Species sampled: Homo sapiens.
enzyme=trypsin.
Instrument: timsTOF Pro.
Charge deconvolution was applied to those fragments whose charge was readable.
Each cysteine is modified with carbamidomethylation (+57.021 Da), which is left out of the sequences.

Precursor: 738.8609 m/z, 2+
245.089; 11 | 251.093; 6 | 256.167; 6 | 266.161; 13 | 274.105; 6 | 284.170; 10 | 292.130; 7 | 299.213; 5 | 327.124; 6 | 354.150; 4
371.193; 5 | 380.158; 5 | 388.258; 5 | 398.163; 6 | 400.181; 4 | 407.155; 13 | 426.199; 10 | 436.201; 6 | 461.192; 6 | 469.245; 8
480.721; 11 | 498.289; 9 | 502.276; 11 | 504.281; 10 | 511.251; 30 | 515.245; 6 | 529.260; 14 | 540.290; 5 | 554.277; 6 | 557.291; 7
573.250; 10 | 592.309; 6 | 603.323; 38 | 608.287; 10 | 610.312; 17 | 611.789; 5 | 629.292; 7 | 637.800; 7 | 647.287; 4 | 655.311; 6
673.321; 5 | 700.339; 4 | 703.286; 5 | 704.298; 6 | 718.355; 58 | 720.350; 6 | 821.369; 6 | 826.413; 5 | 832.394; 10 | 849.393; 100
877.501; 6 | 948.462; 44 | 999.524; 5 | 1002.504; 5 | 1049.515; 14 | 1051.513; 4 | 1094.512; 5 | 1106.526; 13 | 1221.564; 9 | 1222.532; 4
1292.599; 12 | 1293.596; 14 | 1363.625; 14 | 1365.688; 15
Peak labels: 256.167 [b3], 266.161 [y2-H2O], 274.105 [int. DGT], 284.170 [y2], 371.193 [b4], 502.276 [y4], 511.251 [b6-H2O], 529.260 [b6], 603.323 [y5], 610.312 [b7-H2O], 637.800 [y12-H2O^2], 673.321 [y13-H2O^2], 700.339 [y6-H2O], 718.355 [y6], 849.393 [y7], 948.462 [y8], 1049.515 [y9], 1106.526 [y10], 1221.564 [y11], 1292.599 [y12], 1293.596 [y12 M+1], 1363.625 [y13]
Peptide candidates:
1. LAADGTVMN[Deamidated]TFAHK (prob. 99%)
Mods: deamidation on N9
Formula: C64H101N17O21S
Error: -0.4 ppm
Intensity explained: 61%
Bond coverage: 11 of 13
From protein: Heat shock protein beta-7 (HSPB7, Q9UBY9)
Position in protein: 112-125
Protein's organism: Homo sapiens
Observed mass: 1475.707 Da
Order not shown by the fragments: F11-A12, H13-K14